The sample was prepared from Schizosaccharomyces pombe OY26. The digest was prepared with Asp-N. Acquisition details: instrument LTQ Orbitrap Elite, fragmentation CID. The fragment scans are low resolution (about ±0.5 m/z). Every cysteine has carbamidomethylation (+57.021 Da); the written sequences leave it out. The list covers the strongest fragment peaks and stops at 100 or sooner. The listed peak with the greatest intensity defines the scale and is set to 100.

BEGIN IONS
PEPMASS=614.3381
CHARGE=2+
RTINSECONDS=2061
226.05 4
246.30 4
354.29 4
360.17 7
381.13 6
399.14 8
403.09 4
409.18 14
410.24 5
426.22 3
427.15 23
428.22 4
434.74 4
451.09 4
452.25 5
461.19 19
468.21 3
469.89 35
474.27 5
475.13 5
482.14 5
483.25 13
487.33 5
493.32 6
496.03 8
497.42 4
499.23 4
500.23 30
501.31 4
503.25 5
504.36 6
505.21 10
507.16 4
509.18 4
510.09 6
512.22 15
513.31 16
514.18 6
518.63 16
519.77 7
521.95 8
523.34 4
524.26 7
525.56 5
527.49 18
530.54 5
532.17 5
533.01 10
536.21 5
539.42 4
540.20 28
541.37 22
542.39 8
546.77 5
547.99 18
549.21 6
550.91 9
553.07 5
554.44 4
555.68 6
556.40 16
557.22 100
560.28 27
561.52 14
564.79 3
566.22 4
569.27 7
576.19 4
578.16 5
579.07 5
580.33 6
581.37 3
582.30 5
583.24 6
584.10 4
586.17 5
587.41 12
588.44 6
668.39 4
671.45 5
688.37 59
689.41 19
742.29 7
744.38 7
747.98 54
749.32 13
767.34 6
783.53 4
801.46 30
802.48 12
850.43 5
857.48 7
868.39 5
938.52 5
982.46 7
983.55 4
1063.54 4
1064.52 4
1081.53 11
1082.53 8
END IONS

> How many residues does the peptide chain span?
11 residues.

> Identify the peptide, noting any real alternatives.
DSSHIKVTNVK - firm, 99%

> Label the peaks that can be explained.
557.22 y10^2+; 688.37 y6; 469.89 y8^2+; 801.46 y7; 540.20 b5; 560.28 y5; 427.15 b4; 689.41 y6 isotope; 461.19 y4; 513.31 y9^2+; 512.22 a5; 409.18 b4-H2O; 749.32 b7-H2O; 802.48 y7 isotope; 1081.53 b10; 399.14 a4; 1082.53 b10 isotope; 982.46 b9; 360.17 y3; 767.34 b7; 938.52 y8; 868.39 b8; 850.43 b8-H2O; 410.24 b4-H2O isotope; 668.39 b6; 1064.52 b10-NH3; 428.22 b4 isotope; 983.55 b9 isotope; 1063.54 b10-H2O; 783.53 y7-H2O

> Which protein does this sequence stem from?
Branched-chain-amino-acid aminotransferase, mitochondrial (eca39, O14370), residues 61 to 71.